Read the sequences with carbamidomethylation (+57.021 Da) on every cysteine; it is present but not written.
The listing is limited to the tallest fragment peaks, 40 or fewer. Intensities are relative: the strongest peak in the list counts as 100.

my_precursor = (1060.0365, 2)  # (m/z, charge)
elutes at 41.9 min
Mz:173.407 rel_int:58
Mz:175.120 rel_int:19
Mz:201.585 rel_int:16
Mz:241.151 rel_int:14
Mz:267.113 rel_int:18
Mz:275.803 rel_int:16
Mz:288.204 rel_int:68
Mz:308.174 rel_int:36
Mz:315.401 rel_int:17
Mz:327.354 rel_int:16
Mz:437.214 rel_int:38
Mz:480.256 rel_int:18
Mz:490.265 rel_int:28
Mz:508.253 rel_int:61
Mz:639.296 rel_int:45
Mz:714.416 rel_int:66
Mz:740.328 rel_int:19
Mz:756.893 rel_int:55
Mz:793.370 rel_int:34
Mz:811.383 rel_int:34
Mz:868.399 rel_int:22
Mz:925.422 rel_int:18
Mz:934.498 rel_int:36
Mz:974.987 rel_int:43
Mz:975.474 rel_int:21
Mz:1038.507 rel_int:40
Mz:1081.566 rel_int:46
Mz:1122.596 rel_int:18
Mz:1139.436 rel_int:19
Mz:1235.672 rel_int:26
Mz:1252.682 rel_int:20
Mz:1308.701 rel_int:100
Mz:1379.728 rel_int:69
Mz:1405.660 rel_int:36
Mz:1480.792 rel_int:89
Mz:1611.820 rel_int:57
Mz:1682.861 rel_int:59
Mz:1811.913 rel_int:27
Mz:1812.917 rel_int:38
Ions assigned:
y1+ +R 175.120
y2+ +I 288.204
y6+ 714.416
y8+ +GY 934.498
y9+ +F 1081.566
y12+ +GGL 1308.701
y13+ +A 1379.728
y14+ +T 1480.792
y15+ +M 1611.820
y16+ +A 1682.861
y17+ +E 1811.913
y18++ +H 974.987
b3+ +GIH 308.174
b4+ +E 437.214
b5+ +A 508.253
b6+ +M 639.296
b8+ +TA 811.383
b9+ +G 868.399
b10+ +G 925.422
b11+ +L 1038.507
b14+ +FGY 1405.660
b8-H2O+ 793.370
a5+ 480.256
y17+ 13C 1812.917
First choice: GIHEAMTAGGLFGYPLTDIR
Reliability: 99%
Not ruled out: n/a
PTMs: none | Formula: C95H147N25O28S | Theoretical neutral mass: 2118.0568 Da | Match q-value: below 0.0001 | Species: Ferrimicrobium acidiphilum | Neutral mass: 2118.058 Da | Order taken from the database: G1-I2, G13-Y14, P15-D18

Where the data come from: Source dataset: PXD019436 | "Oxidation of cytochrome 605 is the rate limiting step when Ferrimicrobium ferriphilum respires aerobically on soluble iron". The sample is from Ferrimicrobium acidiphilum DSM 19497. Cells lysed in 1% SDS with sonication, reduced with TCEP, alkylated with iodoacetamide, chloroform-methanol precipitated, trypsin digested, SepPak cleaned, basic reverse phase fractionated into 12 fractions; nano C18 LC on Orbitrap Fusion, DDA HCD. Experimental condition: strain: DSM 19497; material: cells. Digest: trypsin. Which instrument and fragmentation? Orbitrap Fusion and HCD.